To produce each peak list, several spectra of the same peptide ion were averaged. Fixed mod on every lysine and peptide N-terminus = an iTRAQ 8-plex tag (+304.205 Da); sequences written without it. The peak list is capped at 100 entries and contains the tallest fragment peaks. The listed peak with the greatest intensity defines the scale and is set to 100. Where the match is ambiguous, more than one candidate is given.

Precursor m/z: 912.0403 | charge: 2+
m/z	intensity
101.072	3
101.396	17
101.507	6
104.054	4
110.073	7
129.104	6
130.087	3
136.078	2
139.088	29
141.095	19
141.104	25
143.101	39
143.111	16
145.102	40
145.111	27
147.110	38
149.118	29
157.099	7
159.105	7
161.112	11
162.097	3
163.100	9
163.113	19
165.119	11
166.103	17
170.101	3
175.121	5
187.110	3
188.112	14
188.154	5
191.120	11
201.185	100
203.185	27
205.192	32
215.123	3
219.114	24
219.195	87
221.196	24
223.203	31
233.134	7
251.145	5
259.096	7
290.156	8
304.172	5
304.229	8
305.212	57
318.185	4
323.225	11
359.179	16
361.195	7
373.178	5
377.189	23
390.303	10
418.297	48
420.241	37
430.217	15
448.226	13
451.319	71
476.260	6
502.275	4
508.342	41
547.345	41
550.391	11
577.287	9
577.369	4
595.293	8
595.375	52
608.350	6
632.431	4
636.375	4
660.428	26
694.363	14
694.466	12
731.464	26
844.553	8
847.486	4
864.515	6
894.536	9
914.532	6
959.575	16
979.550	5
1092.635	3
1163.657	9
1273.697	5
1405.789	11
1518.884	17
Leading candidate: IEIALDQGEVK
How sure: 0.99
Chemical formula: C67[13C]14H139N19[15N]2O25; Monoisotopic mass: 1822.0661 Da; Source protein: Inorganic triphosphatase (ygiF, P30871); Residues the ladder does not order: Q7-E9
Annotated peaks:
| m/z | ion |
|---|---|
| 101.072 | Q immonium |
| 305.212 | intact tag |
| 390.303 | a1 |
| 418.297 | b1 |
| 451.319 | y1 |
| 547.345 | b2 |
| 550.391 | y2 |
| 632.431 | a3 |
| 660.428 | b3 |
| 731.464 | b4 |
| 844.553 | b5 |
| 847.486 | y5-NH3 |
| 864.515 | y5 |
| 959.575 | b6 |
| 979.550 | y6 |
| 1092.635 | y7 |
| 1163.657 | y8 |
| 1273.697 | b9 |
| 1405.789 | y10 |

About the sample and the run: The origin of the sample is Escherichia coli. The method of fragmentation was HCD.